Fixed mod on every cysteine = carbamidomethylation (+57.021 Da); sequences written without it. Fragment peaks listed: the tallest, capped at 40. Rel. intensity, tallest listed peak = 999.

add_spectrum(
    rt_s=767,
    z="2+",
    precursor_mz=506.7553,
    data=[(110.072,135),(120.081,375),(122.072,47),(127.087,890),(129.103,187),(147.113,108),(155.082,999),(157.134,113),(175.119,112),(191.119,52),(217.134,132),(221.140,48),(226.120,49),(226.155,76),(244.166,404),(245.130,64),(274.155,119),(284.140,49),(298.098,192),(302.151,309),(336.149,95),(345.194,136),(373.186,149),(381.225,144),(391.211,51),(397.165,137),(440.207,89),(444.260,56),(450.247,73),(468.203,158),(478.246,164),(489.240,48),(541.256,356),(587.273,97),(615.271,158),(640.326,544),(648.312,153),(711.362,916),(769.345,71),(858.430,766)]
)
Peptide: GPFAVCHPK
Estimated confidence: 99%
Lower-ranked matches: none found
PTMs: only the fixed ones; Formula: C46H69N13O11S; Calculated monoisotopic mass: 1011.4960 Da; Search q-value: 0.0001; From protein: Zonadhesin, like isoform X1 (zanl, A0AC58FX22)
Peak assignments:
b2	155.082
y6	711.362
a2	127.087
y7	858.430
y5	640.326
y2	244.166
immonium F	120.081
y4	541.256
b3	302.151
internal CH	298.098
y1-H2O	129.103
y8++	478.246
internal AVCH	468.203
b4	373.186
y3	381.225
internal VCH	397.165
a4	345.194
immonium H	110.072
internal PF-CO	217.134
a3	274.155
y1	147.113
y2-H2O	226.155
b7	769.345
internal PF	245.130
b3-H2O	284.140

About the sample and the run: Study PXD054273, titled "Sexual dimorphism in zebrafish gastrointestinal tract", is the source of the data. Organism of origin: Danio rerio. Conditions of this sample: material: gastrointestinal tract. Digested with trypsin. Precursors were fragmented using HCD; instrument: Q Exactive HF.